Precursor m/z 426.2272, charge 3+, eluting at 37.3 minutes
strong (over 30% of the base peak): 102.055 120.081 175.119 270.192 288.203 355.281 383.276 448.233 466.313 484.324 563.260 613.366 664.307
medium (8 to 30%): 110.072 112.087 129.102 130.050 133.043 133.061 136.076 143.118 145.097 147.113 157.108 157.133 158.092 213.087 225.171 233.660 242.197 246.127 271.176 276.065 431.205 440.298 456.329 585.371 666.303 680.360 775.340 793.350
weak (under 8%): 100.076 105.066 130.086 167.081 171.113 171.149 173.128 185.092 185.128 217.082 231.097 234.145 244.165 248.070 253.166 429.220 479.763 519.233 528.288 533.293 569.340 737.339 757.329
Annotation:
mz,ion
175.119,y_1
288.203,y_2
448.233,y_3
563.260,y_4
664.307,y_5
793.350,y_6
270.192,b_2
383.276,b_3
484.324,b_4
613.366,b_5
157.108,y_1-H2O
158.092,y_1-NH3
271.176,y_2-NH3
431.205,y_3-NH3
775.340,y_6-H2O
253.166,b_2-NH3
466.313,b_4-H2O
233.660,b_4-H2O^2+
242.197,a_2
355.281,a_3
456.329,a_4
585.371,a_5
213.087,internal TE-H2O
217.082,internal TD
231.097,internal TE
248.070,internal DC[Carbamidomethyl]-CO
276.065,internal DC[Carbamidomethyl]
102.055,imm. E
112.087,imm. R-NH3
133.043,imm. C(cam)
Ranking:
#1 RLLTETDC[Carbamidomethyl]LR 0.99
PTMs: carbamidomethylation on C8; Explained intensity: 73%; Cleavages seen: 8 of 9; Measured neutral mass: 1275.660 Da

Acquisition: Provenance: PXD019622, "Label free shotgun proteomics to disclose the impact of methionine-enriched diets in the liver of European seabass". The origin of the sample is Dicentrarchus labrax. Recorded for this sample: material: liver; time: 85 days of feeding. Digestion was done with trypsin. Instrument for these spectra: Q Exactive.